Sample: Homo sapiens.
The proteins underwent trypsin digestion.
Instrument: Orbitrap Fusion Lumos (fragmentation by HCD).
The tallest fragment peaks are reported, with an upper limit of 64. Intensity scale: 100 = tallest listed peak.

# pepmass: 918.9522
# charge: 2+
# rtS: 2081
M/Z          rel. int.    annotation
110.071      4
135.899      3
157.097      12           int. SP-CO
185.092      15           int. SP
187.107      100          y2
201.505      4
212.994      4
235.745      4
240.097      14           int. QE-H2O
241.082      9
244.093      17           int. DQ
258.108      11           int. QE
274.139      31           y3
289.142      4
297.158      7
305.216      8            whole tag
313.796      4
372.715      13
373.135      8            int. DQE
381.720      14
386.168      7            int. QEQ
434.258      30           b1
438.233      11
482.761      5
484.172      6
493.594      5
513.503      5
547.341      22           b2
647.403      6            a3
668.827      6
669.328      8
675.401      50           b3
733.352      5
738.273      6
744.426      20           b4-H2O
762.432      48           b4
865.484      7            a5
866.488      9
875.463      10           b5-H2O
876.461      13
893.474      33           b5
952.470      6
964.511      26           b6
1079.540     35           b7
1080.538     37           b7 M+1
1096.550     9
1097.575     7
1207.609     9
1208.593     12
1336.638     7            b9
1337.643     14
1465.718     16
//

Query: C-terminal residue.
Alanine [A].

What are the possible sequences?
(tmtpro)-ELQSMADQEQVSPA
Conf.: 0.99

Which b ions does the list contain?
b1, b2, b3, b4, b5, b6, b7 and b9.

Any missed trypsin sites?
The peptide contains none.